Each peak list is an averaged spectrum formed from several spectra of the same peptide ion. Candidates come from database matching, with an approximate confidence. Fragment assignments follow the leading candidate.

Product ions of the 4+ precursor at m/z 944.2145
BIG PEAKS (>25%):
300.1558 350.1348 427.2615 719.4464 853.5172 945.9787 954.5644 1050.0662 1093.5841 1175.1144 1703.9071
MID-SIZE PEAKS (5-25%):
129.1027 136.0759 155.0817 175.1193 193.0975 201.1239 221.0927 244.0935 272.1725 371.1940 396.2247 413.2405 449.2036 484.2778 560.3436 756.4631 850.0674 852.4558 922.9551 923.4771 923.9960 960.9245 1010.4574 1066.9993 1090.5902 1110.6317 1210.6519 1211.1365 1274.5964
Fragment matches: {"560.3436": "y6", "756.4631": "y8", "853.5172": "y9", "427.2615": "y9 2+", "954.5644": "y10", "221.0927": "b2", "350.1348": "b3", "449.2036": "b4", "129.1027": "y1-H2O", "193.0975": "a2", "300.1558": "int(DLA)", "136.0759": "Y immonium"}
Candidate: GYEVVLTSGPDKDDLAC(cam)VNEIAQGC(cam)QTPPVTALAGK (tentative, 60%); something else (tentative, 40%)

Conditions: The sample under study is from Escherichia coli. Fragmentation | HCD.